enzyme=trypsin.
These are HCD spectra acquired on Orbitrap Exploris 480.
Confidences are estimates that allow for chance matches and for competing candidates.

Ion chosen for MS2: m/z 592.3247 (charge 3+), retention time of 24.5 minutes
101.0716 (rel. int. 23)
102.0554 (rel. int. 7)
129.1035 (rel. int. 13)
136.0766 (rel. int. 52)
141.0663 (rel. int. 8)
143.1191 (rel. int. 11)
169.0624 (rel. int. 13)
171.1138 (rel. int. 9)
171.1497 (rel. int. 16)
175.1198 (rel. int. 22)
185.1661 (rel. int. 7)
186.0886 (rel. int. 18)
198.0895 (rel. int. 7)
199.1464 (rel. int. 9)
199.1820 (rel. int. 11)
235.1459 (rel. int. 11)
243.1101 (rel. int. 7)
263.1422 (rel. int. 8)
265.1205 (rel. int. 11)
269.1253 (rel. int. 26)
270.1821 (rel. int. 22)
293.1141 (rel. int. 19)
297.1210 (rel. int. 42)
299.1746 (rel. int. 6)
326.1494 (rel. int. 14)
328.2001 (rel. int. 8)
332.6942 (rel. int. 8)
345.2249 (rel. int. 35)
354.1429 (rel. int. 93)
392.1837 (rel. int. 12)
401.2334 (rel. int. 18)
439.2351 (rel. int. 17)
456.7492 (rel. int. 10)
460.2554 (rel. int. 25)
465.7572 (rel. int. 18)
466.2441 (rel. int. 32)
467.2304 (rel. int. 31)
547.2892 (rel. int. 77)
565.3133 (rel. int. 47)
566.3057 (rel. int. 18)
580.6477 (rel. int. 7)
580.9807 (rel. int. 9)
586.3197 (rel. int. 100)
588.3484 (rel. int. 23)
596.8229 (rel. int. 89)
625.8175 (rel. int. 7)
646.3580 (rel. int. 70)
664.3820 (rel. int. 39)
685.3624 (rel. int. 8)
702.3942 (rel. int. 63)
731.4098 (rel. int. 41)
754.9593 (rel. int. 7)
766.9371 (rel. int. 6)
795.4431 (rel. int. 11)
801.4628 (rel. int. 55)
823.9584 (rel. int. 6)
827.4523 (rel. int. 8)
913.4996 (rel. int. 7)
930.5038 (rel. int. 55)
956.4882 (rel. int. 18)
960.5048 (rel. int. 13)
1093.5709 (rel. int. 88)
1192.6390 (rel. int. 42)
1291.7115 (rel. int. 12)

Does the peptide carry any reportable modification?
Negative.

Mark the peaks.
a1 = 101.0716, immonium E = 102.0554, immonium Y = 136.0766, internal GL-CO = 143.1191, b2-NH3 = 169.0624, internal GL = 171.1138, internal VV-CO = 171.1497, y1 = 175.1198, b2 = 186.0886, internal VV = 199.1464, internal VY-CO = 235.1459, b3 = 243.1101, internal VY = 263.1422, internal YE-CO = 265.1205, internal GLV = 270.1821, internal YE = 293.1141, b4-NH3 = 297.1210, internal GAGL = 299.1746, y3-NH3 = 328.2001, y3 = 345.2249, b5-NH3 = 354.1429, internal VYE = 392.1837, y7++ = 401.2334, y8-H2O++ = 456.7492, y4 = 460.2554, y8++ = 465.7572, b6-H2O = 466.2441, b6-NH3 = 467.2304, y9++ = 547.2892, b7-H2O = 565.3133, parent-H2O+++ = 586.3197, y5 = 588.3484, y10++ = 596.8229, y11++ = 646.3580, b8-H2O = 664.3820, y6-NH3 = 685.3624, y6 = 702.3942, y13++ = 731.4098, y14++ = 766.9371, y15++ = 795.4431, y7 = 801.4628, y16++ = 823.9584, b9-H2O = 827.4523, y8 = 930.5038, b10-H2O = 956.4882, y9 = 1093.5709, y10 = 1192.6390, y11 = 1291.7115

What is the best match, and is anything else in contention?
  QGGAGLVVYEVNKDVAR (99%)